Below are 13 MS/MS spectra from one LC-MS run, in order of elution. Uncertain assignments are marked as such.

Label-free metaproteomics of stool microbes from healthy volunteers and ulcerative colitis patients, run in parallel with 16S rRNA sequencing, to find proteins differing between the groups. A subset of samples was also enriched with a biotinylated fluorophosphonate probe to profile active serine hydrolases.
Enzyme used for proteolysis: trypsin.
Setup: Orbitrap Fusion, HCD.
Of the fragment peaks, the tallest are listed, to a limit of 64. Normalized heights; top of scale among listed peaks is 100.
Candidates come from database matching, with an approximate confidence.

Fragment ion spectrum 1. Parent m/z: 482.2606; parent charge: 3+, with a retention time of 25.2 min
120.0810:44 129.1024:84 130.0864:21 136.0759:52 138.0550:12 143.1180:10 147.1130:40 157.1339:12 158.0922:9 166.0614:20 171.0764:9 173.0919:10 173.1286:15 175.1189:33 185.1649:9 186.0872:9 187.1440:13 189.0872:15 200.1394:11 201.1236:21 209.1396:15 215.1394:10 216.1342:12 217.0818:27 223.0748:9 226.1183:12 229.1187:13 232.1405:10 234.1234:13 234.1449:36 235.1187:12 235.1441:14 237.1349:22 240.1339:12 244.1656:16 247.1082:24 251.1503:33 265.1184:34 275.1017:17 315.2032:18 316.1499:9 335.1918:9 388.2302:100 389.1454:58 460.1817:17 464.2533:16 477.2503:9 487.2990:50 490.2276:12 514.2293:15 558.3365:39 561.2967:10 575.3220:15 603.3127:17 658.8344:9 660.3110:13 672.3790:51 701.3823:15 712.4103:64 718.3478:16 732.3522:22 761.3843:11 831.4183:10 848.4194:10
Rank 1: KEEVKVEVE(+14.02)EGR
ID confidence: unlikely, 10%
Other contenders: KEEVKVEVEE(+14.02)GR - unlikely, 10%; KEEVKVE(+14.02)VEEGR - unlikely, 10%
Positional isomers that this scan does not fully resolve.
Peak annotations for the first candidate:
120.0810 44 ?
129.1024 84 ?
130.0864 21 ?
136.0759 52 ?
138.0550 12 ?
143.1180 10 ?
147.1130 40 ?
157.1339 12 ?
158.0922 9 y1-NH3
166.0614 20 ?
171.0764 9 ?
173.0919 10 ?
173.1286 15 ?
175.1189 33 y1
185.1649 9 ?
186.0872 9 ?
187.1440 13 ?
189.0872 15 ?
200.1394 11 ?
201.1236 21 ?
209.1396 15 ?
215.1394 10 ?
216.1342 12 ?
217.0818 27 ?
223.0748 9 ?
226.1183 12 ?
229.1187 13 ?
232.1405 10 y2
234.1234 13 ?
234.1449 36 ?
235.1187 12 b4-NH3^2
235.1441 14 ?
237.1349 22 ?
240.1339 12 b2-H2O
244.1656 16 ?
247.1082 24 ?
251.1503 33 ?
265.1184 34 ?
275.1017 17 ?
315.2032 18 ?
316.1499 9 ?
335.1918 9 ?
388.2302 100 ?
389.1454 58 ?
460.1817 17 ?
464.2533 16 ?
477.2503 9 ?
487.2990 50 ?
490.2276 12 ?
514.2293 15 ?
558.3365 39 ?
561.2967 10 ?
575.3220 15 ?
603.3127 17 y5
658.8344 9 y11^2
660.3110 13 ?
672.3790 51 ?
701.3823 15 ?
712.4103 64 ?
718.3478 16 ?
732.3522 22 y6
761.3843 11 ?
831.4183 10 y7
848.4194 10 ?

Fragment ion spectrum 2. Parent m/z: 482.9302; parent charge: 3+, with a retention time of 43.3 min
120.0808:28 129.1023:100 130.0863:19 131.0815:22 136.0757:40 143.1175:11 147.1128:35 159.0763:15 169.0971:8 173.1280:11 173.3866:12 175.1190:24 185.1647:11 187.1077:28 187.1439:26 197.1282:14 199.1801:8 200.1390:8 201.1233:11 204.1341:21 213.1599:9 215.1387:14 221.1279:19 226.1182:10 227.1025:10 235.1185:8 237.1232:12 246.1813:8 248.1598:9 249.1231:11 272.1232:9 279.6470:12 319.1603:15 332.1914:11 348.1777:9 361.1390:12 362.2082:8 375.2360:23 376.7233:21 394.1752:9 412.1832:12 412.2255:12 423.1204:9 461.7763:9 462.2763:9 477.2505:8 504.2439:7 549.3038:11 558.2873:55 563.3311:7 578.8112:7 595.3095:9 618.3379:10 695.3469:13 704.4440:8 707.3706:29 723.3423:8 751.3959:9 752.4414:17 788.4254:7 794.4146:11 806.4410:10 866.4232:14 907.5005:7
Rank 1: unknown

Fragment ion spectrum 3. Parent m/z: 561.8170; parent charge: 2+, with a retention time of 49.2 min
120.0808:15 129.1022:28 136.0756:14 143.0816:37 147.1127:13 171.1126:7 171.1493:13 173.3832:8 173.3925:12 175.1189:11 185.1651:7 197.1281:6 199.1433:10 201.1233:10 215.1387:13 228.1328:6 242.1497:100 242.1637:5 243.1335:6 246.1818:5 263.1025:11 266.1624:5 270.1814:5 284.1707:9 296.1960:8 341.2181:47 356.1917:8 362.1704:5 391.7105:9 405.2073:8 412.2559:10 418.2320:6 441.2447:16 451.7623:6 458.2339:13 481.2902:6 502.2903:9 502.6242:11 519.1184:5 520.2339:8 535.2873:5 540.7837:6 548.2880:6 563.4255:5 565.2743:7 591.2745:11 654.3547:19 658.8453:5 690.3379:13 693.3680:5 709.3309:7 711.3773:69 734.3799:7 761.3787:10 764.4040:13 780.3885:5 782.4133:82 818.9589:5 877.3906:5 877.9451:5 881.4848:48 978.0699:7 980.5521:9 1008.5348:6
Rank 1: (+43.01)-VVVAGPVSSHK
ID confidence: probable, 90%
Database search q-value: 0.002
Peak annotations:
120.0808 15 ?
129.1022 28 y1-H2O
136.0756 14 ?
143.0816 37 b1
147.1127 13 y1
171.1126 7 int VA
171.1493 13 int VV-CO
173.3832 8 ?
173.3925 12 ?
175.1189 11 ?
185.1651 7 ?
197.1281 6 int PV
199.1433 10 int VV
201.1233 10 ?
215.1387 13 ?
228.1328 6 int VAG
242.1497 100 b2
242.1637 5 ?
243.1335 6 ?
246.1818 5 ?
263.1025 11 ?
266.1624 5 y2-H2O
270.1814 5 int VVA
284.1707 9 y2
296.1960 8 ?
341.2181 47 b3
356.1917 8 y7^2
362.1704 5 ?
391.7105 9 y8^2
405.2073 8 ?
412.2559 10 b4
418.2320 6 ?
441.2447 16 y9^2
451.7623 6 ?
458.2339 13 y4
481.2902 6 ?
502.2903 9 ?
502.6242 11 ?
519.1184 5 ?
520.2339 8 ?
535.2873 5 ?
540.7837 6 ?
548.2880 6 ?
563.4255 5 ?
565.2743 7 ?
591.2745 11 ?
654.3547 19 y6
658.8453 5 ?
690.3379 13 ?
693.3680 5 y7-H2O
709.3309 7 ?
711.3773 69 y7
734.3799 7 ?
761.3787 10 ?
764.4040 13 y8-H2O
780.3885 5 ?
782.4133 82 y8
818.9589 5 ?
877.3906 5 ?
877.9451 5 ?
881.4848 48 y9
978.0699 7 ?
980.5521 9 y10
1008.5348 6 ?

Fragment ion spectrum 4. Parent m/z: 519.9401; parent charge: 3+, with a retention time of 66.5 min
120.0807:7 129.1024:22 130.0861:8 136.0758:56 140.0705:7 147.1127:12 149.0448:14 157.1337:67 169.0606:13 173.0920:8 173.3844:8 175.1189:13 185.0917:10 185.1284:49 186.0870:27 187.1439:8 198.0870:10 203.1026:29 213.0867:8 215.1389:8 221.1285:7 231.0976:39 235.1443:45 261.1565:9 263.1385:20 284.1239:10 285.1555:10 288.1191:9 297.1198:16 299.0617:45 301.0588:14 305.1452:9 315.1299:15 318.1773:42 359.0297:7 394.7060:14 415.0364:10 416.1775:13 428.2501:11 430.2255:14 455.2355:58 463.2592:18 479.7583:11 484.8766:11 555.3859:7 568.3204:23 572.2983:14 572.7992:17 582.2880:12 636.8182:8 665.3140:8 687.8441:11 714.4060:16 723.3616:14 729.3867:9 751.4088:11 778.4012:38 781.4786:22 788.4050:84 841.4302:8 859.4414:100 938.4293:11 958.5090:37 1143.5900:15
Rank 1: VVTN(+0.98)GQVAGYIHGGGK
ID confidence: probable, 85%
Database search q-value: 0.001
Peak annotations:
120.0807 7 ?
129.1024 22 y1-H2O
130.0861 8 y1-NH3
136.0758 56 immonium Y
140.0705 7 ?
147.1127 12 y1
149.0448 14 ?
157.1337 67 ?
169.0606 13 ?
173.0920 8 ?
173.3844 8 ?
175.1189 13 ?
185.0917 10 ?
185.1284 49 ?
186.0870 27 ?
187.1439 8 ?
198.0870 10 ?
203.1026 29 ?
213.0867 8 ?
215.1389 8 ?
221.1285 7 ?
231.0976 39 ?
235.1443 45 ?
261.1565 9 y3
263.1385 20 ?
284.1239 10 ?
285.1555 10 int GQV
288.1191 9 ?
297.1198 16 ?
299.0617 45 ?
301.0588 14 ?
305.1452 9 ?
315.1299 15 ?
318.1773 42 y4
359.0297 7 ?
394.7060 14 y8^2
415.0364 10 ?
416.1775 13 ?
428.2501 11 ?
430.2255 14 y9^2
455.2355 58 y5
463.2592 18 ?
479.7583 11 y10^2
484.8766 11 ?
555.3859 7 ?
568.3204 23 y6
572.2983 14 y12^2
572.7992 17 y12^2+i
582.2880 12 b6-H2O
636.8182 8 ?
665.3140 8 ?
687.8441 11 ?
714.4060 16 ?
723.3616 14 ?
729.3867 9 ?
751.4088 11 ?
778.4012 38 ?
781.4786 22 ?
788.4050 84 y8
841.4302 8 ?
859.4414 100 y9
938.4293 11 ?
958.5090 37 y10
1143.5900 15 y12

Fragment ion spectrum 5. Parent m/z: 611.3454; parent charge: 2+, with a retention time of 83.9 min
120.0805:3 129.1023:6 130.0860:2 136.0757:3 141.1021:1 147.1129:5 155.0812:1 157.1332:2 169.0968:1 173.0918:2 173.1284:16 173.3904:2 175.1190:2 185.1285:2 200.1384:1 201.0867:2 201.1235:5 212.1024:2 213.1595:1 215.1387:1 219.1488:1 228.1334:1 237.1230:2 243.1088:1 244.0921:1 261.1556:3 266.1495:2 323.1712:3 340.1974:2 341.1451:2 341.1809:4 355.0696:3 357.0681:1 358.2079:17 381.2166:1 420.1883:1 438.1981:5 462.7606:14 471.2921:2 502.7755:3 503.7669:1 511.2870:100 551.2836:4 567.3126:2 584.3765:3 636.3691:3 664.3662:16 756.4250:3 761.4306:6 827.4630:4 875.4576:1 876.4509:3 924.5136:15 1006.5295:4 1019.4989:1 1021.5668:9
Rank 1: SLPPAGDILPNK
ID confidence: confident, 99%
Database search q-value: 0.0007
Peak annotations:
120.0805 3 ?
129.1023 6 y1-H2O
130.0860 2 y1-NH3
136.0757 3 ?
141.1021 1 int PA-CO
147.1129 5 y1
155.0812 1 ?
157.1332 2 ?
169.0968 1 int PA
173.0918 2 ?
173.1284 16 a2
173.3904 2 ?
175.1190 2 ?
185.1285 2 ?
200.1384 1 ?
201.0867 2 ?
201.1235 5 b2
212.1024 2 int PN
213.1595 1 ?
215.1387 1 ?
219.1488 1 ?
228.1334 1 ?
237.1230 2 ?
243.1088 1 ?
244.0921 1 int AGD
261.1556 3 y2
266.1495 2 int PPA
323.1712 3 int PPAG
340.1974 2 y3-H2O
341.1451 2 int PAGD
341.1809 4 y3-NH3
355.0696 3 ?
357.0681 1 ?
358.2079 17 y3
381.2166 1 ?
420.1883 1 ?
438.1981 5 int PPAGD
462.7606 14 y9^2
471.2921 2 y4
502.7755 3 y10-NH3^2
503.7669 1 ?
511.2870 100 y10^2
551.2836 4 int PPAGDI
567.3126 2 int PAGDIL
584.3765 3 y5
636.3691 3 ?
664.3662 16 ?
756.4250 3 y7
761.4306 6 ?
827.4630 4 y8
875.4576 1 ?
876.4509 3 ?
924.5136 15 y9
1006.5295 4 ?
1019.4989 1 ?
1021.5668 9 y10

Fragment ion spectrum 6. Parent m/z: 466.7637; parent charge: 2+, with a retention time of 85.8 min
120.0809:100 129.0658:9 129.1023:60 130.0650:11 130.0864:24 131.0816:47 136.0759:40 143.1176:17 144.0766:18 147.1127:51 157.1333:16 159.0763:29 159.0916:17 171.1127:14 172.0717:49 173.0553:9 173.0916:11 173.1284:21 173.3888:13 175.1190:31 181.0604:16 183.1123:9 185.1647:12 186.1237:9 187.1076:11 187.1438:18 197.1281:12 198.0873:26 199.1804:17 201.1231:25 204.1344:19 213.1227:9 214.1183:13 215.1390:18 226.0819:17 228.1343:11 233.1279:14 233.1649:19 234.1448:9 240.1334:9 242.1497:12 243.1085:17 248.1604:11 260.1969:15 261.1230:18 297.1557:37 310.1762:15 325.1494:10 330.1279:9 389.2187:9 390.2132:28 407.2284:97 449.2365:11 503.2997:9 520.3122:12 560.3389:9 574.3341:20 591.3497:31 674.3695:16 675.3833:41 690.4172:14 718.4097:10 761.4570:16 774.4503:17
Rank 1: (+43.01)-QAVALPYK
ID confidence: probable, 85%
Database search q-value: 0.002
Peak annotations:
120.0809 100 ?
129.0658 9 ?
129.1023 60 y1-H2O
130.0650 11 ?
130.0864 24 y1-NH3
131.0816 47 ?
136.0759 40 immonium Y
143.1176 17 ?
144.0766 18 a1
147.1127 51 y1
157.1333 16 ?
159.0763 29 ?
159.0916 17 ?
171.1127 14 ?
172.0717 49 b1
173.0553 9 ?
173.0916 11 ?
173.1284 21 ?
173.3888 13 ?
175.1190 31 ?
181.0604 16 ?
183.1123 9 ?
185.1647 12 ?
186.1237 9 ?
187.1076 11 ?
187.1438 18 ?
197.1281 12 ?
198.0873 26 ?
199.1804 17 ?
201.1231 25 ?
204.1344 19 ?
213.1227 9 ?
214.1183 13 ?
215.1390 18 ?
226.0819 17 b2-NH3
228.1343 11 ?
233.1279 14 ?
233.1649 19 ?
234.1448 9 ?
240.1334 9 ?
242.1497 12 int AVA
243.1085 17 b2
248.1604 11 ?
260.1969 15 ?
261.1230 18 ?
297.1557 37 ?
310.1762 15 y2
325.1494 10 b3-NH3
330.1279 9 ?
389.2187 9 y3-H2O
390.2132 28 ?
407.2284 97 y3
449.2365 11 ?
503.2997 9 ?
520.3122 12 y4
560.3389 9 ?
574.3341 20 ?
591.3497 31 y5
674.3695 16 ?
675.3833 41 ?
690.4172 14 y6
718.4097 10 ?
761.4570 16 y7
774.4503 17 ?

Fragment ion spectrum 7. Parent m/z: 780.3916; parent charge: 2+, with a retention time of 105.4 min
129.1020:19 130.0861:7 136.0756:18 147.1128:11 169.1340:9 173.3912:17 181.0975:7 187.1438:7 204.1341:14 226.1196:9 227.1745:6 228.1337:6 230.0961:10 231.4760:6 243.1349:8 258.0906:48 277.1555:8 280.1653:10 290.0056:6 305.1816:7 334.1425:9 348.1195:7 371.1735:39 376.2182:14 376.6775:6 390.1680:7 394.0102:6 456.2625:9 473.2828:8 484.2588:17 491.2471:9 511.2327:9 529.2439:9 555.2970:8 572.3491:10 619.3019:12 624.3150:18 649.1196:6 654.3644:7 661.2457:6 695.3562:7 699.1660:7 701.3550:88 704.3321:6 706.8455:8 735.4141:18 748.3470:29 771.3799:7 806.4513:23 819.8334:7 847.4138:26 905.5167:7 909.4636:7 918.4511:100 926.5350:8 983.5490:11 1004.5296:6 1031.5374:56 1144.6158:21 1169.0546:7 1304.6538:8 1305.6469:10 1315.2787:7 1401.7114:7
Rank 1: none found

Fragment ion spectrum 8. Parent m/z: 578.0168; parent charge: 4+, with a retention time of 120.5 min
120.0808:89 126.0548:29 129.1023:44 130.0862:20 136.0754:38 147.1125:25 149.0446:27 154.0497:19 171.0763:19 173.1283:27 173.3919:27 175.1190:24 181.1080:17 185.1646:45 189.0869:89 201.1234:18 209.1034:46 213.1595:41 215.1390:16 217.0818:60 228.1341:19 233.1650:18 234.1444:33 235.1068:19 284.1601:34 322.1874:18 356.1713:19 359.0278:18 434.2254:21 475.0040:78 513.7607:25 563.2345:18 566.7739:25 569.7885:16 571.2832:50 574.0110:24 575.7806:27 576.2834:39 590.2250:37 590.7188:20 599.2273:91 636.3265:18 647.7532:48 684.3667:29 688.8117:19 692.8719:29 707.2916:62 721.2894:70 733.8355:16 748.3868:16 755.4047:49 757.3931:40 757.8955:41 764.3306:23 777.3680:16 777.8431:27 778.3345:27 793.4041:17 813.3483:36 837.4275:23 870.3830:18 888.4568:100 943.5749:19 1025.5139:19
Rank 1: AHFSISNSAEDPFIAIHAESK plus a calcium ion in place of two protons (+37.947 Da), site not determined
ID confidence: probable, 90%
Peak annotations:
120.0808 89 immonium F
126.0548 29 ?
129.1023 44 y1-H2O
130.0862 20 y1-NH3
136.0754 38 ?
147.1125 25 y1
149.0446 27 ?
154.0497 19 ?
171.0763 19 ?
173.1283 27 ?
173.3919 27 ?
175.1190 24 ?
181.1080 17 a2
185.1646 45 ?
189.0869 89 ?
201.1234 18 ?
209.1034 46 b2
213.1595 41 ?
215.1390 16 ?
217.0818 60 ?
228.1341 19 ?
233.1650 18 ?
234.1444 33 y2
235.1068 19 ?
284.1601 34 ?
322.1874 18 int AIH
356.1713 19 b3
359.0278 18 ?
434.2254 21 y4
475.0040 78 ?
513.7607 25 ?
563.2345 18 ?
566.7739 25 ?
569.7885 16 ?
571.2832 50 y5
574.0110 24 ?
575.7806 27 ?
576.2834 39 ?
590.2250 37 b11-H2O^2
590.7188 20 b11-NH3^2
599.2273 91 b11^2
636.3265 18 ?
647.7532 48 b12^2
684.3667 29 y6
688.8117 19 y12-H2O^2
692.8719 29 ?
707.2916 62 ?
721.2894 70 b13^2
733.8355 16 ?
748.3868 16 ?
755.4047 49 y7
757.3931 40 ?
757.8955 41 ?
764.3306 23 ?
777.3680 16 ?
777.8431 27 ?
778.3345 27 ?
793.4041 17 ?
813.3483 36 b15^2
837.4275 23 ?
870.3830 18 ?
888.4568 100 ?
943.5749 19 ?
1025.5139 19 ?

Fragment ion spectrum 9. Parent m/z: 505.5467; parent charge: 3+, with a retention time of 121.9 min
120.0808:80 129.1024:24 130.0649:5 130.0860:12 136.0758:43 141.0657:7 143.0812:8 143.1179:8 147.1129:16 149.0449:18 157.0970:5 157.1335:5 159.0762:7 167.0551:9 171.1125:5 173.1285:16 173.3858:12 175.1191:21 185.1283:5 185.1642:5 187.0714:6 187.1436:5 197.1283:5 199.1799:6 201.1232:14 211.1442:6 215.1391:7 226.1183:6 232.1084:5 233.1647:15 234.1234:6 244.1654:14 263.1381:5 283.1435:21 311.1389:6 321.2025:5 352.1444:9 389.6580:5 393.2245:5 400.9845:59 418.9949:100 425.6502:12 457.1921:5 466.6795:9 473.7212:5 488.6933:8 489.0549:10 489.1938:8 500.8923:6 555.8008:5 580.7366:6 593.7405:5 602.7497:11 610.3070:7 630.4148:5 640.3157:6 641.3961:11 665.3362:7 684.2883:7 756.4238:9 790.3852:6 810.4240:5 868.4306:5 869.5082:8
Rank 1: FYLDTGDASNFAR with a calcium ion in place of two protons (+37.947 Da) (unlocalised)
ID confidence: possible, 50%
Peak annotations:
120.0808 80 immonium F
129.1024 24 ?
130.0649 5 ?
130.0860 12 ?
136.0758 43 immonium Y
141.0657 7 ?
143.0812 8 ?
143.1179 8 ?
147.1129 16 ?
149.0449 18 ?
157.0970 5 ?
157.1335 5 ?
159.0762 7 ?
167.0551 9 ?
171.1125 5 ?
173.1285 16 ?
173.3858 12 ?
175.1191 21 y1
185.1283 5 ?
185.1642 5 ?
187.0714 6 ?
187.1436 5 ?
197.1283 5 ?
199.1799 6 ?
201.1232 14 ?
211.1442 6 ?
215.1391 7 ?
226.1183 6 ?
232.1084 5 ?
233.1647 15 ?
234.1234 6 ?
244.1654 14 ?
263.1381 5 ?
283.1435 21 a2
311.1389 6 b2
321.2025 5 ?
352.1444 9 ?
389.6580 5 ?
393.2245 5 y3
400.9845 59 ?
418.9949 100 ?
425.6502 12 ?
457.1921 5 ?
466.6795 9 ?
473.7212 5 ?
488.6933 8 y9^2
489.0549 10 ?
489.1938 8 y9^2+i
500.8923 6 ?
555.8008 5 ?
580.7366 6 ?
593.7405 5 y11-H2O^2
602.7497 11 y11^2
610.3070 7 ?
630.4148 5 ?
640.3157 6 ?
641.3961 11 ?
665.3362 7 y6
684.2883 7 ?
756.4238 9 ?
790.3852 6 ?
810.4240 5 ?
868.4306 5 ?
869.5082 8 ?

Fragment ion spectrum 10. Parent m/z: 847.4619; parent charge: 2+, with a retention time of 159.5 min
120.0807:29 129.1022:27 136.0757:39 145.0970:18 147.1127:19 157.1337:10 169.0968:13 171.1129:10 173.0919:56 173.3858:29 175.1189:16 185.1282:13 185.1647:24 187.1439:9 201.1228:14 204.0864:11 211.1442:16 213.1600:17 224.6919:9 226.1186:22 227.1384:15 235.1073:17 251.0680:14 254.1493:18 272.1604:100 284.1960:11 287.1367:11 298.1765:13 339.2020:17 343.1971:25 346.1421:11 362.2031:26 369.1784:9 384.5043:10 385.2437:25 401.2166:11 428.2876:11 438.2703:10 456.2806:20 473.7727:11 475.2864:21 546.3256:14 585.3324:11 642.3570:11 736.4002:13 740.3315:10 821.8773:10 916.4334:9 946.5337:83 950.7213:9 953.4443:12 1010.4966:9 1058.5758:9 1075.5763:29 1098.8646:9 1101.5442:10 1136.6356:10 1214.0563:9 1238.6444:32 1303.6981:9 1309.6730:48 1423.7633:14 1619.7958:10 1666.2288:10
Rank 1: TAVIAYEPIW(+3.99)AIGTGK
ID confidence: probable, 90%
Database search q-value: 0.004
Peak annotations:
120.0807 29 ?
129.1022 27 y1-H2O
136.0757 39 immonium Y
145.0970 18 a2
147.1127 19 y1
157.1337 10 int IA-CO
169.0968 13 ?
171.1129 10 int AV
173.0919 56 b2
173.3858 29 ?
175.1189 16 ?
185.1282 13 int IA
185.1647 24 int VI-CO
187.1439 9 ?
201.1228 14 ?
204.0864 11 ?
211.1442 16 int PI
213.1600 17 int VI
224.6919 9 ?
226.1186 22 ?
227.1384 15 ?
235.1073 17 int AY
251.0680 14 ?
254.1493 18 b3-H2O
272.1604 100 b3
284.1960 11 int AVI
287.1367 11 ?
298.1765 13 ?
339.2020 17 ?
343.1971 25 int AIGT
346.1421 11 ?
362.2031 26 y4
369.1784 9 ?
384.5043 10 ?
385.2437 25 b4
401.2166 11 int PIW(+3.99)
428.2876 11 a5
438.2703 10 b5-H2O
456.2806 20 b5
473.7727 11 y9^2
475.2864 21 y5
546.3256 14 y6
585.3324 11 ?
642.3570 11 int PIW(+3.99)AIG
736.4002 13 y7
740.3315 10 ?
821.8773 10 ?
916.4334 9 ?
946.5337 83 y9
950.7213 9 ?
953.4443 12 ?
1010.4966 9 ?
1058.5758 9 ?
1075.5763 29 y10
1098.8646 9 ?
1101.5442 10 ?
1136.6356 10 ?
1214.0563 9 ?
1238.6444 32 y11
1303.6981 9 ?
1309.6730 48 y12
1423.7633 14 ?
1619.7958 10 ?
1666.2288 10 ?

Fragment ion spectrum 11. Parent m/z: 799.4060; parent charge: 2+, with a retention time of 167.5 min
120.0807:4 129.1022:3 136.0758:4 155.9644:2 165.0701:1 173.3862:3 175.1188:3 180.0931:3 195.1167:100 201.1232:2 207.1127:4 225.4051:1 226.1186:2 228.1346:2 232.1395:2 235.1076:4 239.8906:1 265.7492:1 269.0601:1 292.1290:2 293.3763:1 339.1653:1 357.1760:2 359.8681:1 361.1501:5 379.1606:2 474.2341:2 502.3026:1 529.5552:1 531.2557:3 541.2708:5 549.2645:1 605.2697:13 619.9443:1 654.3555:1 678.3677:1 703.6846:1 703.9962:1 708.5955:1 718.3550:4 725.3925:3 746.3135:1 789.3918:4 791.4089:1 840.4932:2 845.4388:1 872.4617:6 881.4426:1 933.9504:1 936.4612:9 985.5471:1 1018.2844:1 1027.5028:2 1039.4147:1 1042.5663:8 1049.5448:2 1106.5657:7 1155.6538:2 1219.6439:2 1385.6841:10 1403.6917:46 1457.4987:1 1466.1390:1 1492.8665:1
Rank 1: unassigned

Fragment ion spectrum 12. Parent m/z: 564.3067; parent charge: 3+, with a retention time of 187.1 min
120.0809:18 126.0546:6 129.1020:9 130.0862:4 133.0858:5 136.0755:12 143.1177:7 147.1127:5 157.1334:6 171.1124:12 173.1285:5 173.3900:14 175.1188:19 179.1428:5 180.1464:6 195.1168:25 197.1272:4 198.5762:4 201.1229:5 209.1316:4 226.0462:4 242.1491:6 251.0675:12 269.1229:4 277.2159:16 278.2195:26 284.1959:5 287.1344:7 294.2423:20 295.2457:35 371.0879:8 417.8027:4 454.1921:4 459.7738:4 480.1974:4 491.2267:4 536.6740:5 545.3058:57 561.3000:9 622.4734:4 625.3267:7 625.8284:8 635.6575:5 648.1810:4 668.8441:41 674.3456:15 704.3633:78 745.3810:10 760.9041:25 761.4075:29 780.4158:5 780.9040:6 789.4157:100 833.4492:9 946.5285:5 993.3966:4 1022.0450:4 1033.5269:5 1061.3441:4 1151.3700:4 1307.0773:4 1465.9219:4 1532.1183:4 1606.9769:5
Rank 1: no reliable match

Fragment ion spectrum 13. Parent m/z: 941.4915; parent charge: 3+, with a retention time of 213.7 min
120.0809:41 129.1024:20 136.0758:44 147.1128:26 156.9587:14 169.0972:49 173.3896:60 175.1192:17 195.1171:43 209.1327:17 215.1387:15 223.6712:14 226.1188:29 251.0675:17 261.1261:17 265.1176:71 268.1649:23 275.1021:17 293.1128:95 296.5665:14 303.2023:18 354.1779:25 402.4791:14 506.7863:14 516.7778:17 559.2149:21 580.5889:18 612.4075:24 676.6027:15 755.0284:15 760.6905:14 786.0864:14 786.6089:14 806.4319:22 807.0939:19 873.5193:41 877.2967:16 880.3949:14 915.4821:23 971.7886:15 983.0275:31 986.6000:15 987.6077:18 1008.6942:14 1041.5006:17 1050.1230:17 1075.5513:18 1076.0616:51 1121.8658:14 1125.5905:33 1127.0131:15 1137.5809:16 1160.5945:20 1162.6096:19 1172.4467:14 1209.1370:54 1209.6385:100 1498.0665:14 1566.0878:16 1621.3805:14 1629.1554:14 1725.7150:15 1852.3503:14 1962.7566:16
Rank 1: EYIPAVGEGIEEAAQSGILGGFPVLGVK and a sodium ion in place of a proton (+21.982 Da), position not fixed by the fragments
ID confidence: possible, 40%
Peak annotations:
120.0809 41 immonium F
129.1024 20 y1-H2O
136.0758 44 immonium Y
147.1128 26 y1
156.9587 14 ?
169.0972 49 ?
173.3896 60 ?
175.1192 17 ?
195.1171 43 ?
209.1327 17 ?
215.1387 15 ?
223.6712 14 ?
226.1188 29 ?
251.0675 17 ?
261.1261 17 ?
265.1176 71 a2
268.1649 23 int PAV
275.1021 17 b2-H2O
293.1128 95 b2
296.5665 14 ?
303.2023 18 y3
354.1779 25 ?
402.4791 14 ?
506.7863 14 ?
516.7778 17 ?
559.2149 21 ?
580.5889 18 ?
612.4075 24 y6
676.6027 15 ?
755.0284 15 ?
760.6905 14 ?
786.0864 14 ?
786.6089 14 ?
806.4319 22 y25^3
807.0939 19 ?
873.5193 41 y9
877.2967 16 ?
880.3949 14 ?
915.4821 23 ?
971.7886 15 ?
983.0275 31 ?
986.6000 15 y10
987.6077 18 y10+i
1008.6942 14 ?
1041.5006 17 ?
1050.1230 17 ?
1075.5513 18 y22^2
1076.0616 51 ?
1121.8658 14 ?
1125.5905 33 ?
1127.0131 15 ?
1137.5809 16 ?
1160.5945 20 ?
1162.6096 19 ?
1172.4467 14 ?
1209.1370 54 y25^2
1209.6385 100 y25^2+i
1498.0665 14 ?
1566.0878 16 ?
1621.3805 14 ?
1629.1554 14 ?
1725.7150 15 ?
1852.3503 14 ?
1962.7566 16 ?